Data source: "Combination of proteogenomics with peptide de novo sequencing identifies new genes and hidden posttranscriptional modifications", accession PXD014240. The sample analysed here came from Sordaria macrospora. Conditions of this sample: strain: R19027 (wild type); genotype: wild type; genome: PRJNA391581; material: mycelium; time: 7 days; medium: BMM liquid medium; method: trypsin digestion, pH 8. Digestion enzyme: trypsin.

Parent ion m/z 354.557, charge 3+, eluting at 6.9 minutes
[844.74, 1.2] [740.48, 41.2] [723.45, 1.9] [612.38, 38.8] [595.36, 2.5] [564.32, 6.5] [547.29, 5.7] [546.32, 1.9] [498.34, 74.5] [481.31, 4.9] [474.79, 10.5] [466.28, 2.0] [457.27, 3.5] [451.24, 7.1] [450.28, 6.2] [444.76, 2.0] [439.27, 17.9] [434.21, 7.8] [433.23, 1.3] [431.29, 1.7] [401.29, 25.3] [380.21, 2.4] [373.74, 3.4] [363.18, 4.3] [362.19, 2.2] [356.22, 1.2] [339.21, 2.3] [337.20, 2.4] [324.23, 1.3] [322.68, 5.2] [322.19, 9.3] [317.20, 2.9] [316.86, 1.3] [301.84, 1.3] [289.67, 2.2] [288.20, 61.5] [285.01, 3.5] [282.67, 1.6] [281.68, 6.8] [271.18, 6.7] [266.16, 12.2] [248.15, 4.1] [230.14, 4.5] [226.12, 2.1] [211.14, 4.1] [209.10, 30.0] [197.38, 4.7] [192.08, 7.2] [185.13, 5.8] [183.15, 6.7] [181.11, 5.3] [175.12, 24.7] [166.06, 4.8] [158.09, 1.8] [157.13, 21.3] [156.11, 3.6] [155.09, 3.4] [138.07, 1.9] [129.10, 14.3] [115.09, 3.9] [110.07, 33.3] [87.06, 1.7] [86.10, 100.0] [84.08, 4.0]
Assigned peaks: 175.12 y1; 288.20 y2; 401.29 y3; 498.34 y4; 612.38 y5; 740.48 y6; 439.27 y7++; 474.79 y8++; 316.86 y8+++; 185.13 b2; 322.19 b3; 450.28 b4; 564.32 b5; 282.67 b5++; 158.09 y1-NH3; 271.18 y2-NH3; 481.31 y4-NH3; 595.36 y5-NH3; 723.45 y6-NH3; 466.28 y8-NH3++; 546.32 b5-H2O; 547.29 b5-NH3; 322.68 b6-NH3++; 157.13 a2; 181.11 int. AH-CO; 183.15 int. PL-CO; 209.10 int. AH; 211.14 int. PL; 266.16 int. HK; 324.23 int. PLI; 337.20 int. AHK; 380.21 int. HKN; 451.24 int. AHKN; 84.08 imm(K-NH3); 86.10 imm(L/I); 87.06 imm(N); 110.07 imm(H)
Suggested sequence: LAHKNPLIR (almost certain, 99%)
Formula: C48H84N16O11
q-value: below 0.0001
Source protein: 26S proteasome regulatory subunit RPN1 (SMACR_04798, A0A8S9A7L0)
Residues: 478-486
Residues whose order the peaks leave open: none